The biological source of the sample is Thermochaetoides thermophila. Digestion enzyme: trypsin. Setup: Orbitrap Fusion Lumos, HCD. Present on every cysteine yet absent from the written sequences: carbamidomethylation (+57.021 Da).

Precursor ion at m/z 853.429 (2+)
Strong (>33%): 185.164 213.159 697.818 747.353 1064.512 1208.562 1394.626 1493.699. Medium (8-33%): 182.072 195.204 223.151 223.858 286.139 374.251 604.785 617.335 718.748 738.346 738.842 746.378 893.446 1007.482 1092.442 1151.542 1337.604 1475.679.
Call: VIVGEGSGNFEQDKAR
Confidence: very high, 99%
Formula: C72H116N22O26; Theoretical neutral mass: 1704.8431 Da; Bond coverage: 11 of 15; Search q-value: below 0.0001; Source protein: Homoaconitase, mitochondrial (CTHT_0069590, G0SHD0); Protein positions: 540-555; Protein's organism: Chaetomium thermophilum; Residues the ladder does not order: V1-I2, Q12-D13, K14-R16
Annotated peaks:
- y3+, 374.251
- y5+, 617.335
- y6+, 746.378
- y7+, 893.446
- y8+, 1007.482
- y9+, 1064.512
- y10+, 1151.542
- y11+, 1208.562
- y11++, 604.785
- y12+, 1337.604
- y13+, 1394.626
- y13++, 697.818
- y14+, 1493.699
- y14++, 747.353
- b2+, 213.159
- y14-H2O+, 1475.679
- y14-H2O++, 738.346
- y14-NH3++, 738.842
- a2+, 185.164
- int(VGE), 286.139